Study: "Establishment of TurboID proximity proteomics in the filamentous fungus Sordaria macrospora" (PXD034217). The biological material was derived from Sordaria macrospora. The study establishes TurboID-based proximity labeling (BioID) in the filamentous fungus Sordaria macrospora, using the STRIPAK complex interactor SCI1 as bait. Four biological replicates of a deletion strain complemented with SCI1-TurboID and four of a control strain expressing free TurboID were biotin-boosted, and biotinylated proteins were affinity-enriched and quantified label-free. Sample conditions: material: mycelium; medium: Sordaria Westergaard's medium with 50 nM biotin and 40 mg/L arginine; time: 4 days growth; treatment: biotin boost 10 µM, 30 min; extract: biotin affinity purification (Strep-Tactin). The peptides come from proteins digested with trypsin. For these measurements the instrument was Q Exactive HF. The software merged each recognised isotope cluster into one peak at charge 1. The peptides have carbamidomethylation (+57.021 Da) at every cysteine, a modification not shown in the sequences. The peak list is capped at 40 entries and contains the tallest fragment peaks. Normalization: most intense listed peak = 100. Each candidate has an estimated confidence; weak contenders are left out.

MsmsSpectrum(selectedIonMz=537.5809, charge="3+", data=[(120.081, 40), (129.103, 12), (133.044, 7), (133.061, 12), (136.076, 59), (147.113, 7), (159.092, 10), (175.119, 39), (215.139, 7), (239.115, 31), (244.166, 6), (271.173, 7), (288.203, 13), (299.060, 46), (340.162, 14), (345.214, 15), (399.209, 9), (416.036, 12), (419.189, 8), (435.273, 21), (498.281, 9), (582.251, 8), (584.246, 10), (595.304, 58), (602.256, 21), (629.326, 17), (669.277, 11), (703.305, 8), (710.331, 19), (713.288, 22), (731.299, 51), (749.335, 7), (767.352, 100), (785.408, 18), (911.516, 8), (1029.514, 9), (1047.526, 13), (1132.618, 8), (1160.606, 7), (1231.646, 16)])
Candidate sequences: {"THTFDEIGDCFIR": "99%"}
Mods: only the fixed ones; Formula: C70H103N19O23S; Mass error: +0.9 ppm; Matched intensity: 58%; Cleavages seen: 10 of 12; Order taken from the database: T1-H2, F4-D5
Assigned peaks: F immonium 120.08, C(cam) immonium 133.04, y1 175.12, b2 239.12, y2 288.20, b3 340.16, y3 435.27, b5-H2O 584.25, y4 595.30, b5 602.26, a6 703.31, y5 710.33, b6-H2O 713.29, b6 731.30, y6-H2O 749.34, y6 767.35